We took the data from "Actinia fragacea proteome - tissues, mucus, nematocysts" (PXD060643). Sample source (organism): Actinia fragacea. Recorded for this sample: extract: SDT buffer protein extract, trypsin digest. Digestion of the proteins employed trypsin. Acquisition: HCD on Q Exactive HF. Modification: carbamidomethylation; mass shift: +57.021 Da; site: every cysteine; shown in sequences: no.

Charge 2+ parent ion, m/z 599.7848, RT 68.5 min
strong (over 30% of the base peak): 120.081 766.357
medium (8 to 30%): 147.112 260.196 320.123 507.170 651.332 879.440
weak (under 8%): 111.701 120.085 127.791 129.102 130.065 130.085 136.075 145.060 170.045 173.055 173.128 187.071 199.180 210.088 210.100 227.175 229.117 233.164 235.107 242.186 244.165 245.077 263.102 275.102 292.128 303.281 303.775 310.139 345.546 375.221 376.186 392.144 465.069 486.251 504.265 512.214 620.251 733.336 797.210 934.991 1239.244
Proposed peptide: DGFIDFEDLK - 99%
Calculated mass: 1197.5554 Da
Mass error: -0.3 ppm
Bond coverage: 8 of 9
Protein: Myosin regulatory light polypeptide 9-like (LOC116302469, A0A6P8ILE7)
Residues: 45-54
Order not shown by the fragments: D1-G2
Fragment matches:
m/z 147.11: y1+
m/z 260.20: y2+
m/z 375.22: y3+
m/z 504.27: y4+
m/z 651.33: y5+
m/z 766.36: y6+
m/z 879.44: y7+
m/z 173.06: b2+
m/z 320.12: b3+
m/z 129.10: y1-H2O+
m/z 130.09: y1-NH3+
m/z 242.19: y2-H2O+
m/z 486.25: y4-H2O+
m/z 145.06: a2+
m/z 292.13: a3+
m/z 229.12: ID internal
m/z 235.11: DF-CO internal
m/z 245.08: ED internal
m/z 263.10: DF internal
m/z 376.19: FID internal
m/z 392.14: DFE internal
m/z 507.17: DFED internal
m/z 120.08: imm. F